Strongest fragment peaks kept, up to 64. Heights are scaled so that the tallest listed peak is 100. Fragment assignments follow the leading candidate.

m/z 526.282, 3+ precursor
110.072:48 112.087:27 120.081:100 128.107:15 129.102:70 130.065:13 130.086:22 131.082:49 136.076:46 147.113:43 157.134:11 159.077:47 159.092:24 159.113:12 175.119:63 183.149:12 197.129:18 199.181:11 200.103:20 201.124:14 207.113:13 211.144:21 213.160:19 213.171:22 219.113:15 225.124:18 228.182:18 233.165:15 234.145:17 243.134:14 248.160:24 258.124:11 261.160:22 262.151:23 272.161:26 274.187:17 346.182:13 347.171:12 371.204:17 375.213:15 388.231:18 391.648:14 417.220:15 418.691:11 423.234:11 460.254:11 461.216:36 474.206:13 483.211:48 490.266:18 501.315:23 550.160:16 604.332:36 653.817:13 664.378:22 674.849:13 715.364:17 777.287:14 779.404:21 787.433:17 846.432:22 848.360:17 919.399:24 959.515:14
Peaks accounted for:
- 120.081: Imm-F
- 129.102: y1-18
- 131.082: a2
- 159.077: b2
- 147.113: y1
- 604.332: y6
- 272.161: b3
- 248.160: y2
- 846.432: y8
- 130.086: y1-17
- 490.266: b5
- 715.364: y7-17
- 959.515: y9
- 347.171: internal FAQ
- 460.254: internal LFAQ
Top hit: SALFAQINQGADITK
Chance of being right: 99%
Close rivals: none
Mods: none
Monoisotopic mass: 1575.8257 Da
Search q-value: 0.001
Source protein: Adenylyl cyclase-associated protein (capt, Q9VPX6)
Location: 567-581
Organism: Drosophila melanogaster
Neutral mass: 1575.824 Da

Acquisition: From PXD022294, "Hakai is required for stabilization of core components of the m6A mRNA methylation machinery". The sample was obtained from Drosophila melanogaster. Sample conditions: strain: S2R+; material: cells; genotype: control knockdown (lacZ dsRNA). Proteolysis: trypsin. MS instrument: Q Exactive Plus | fragmentation: HCD.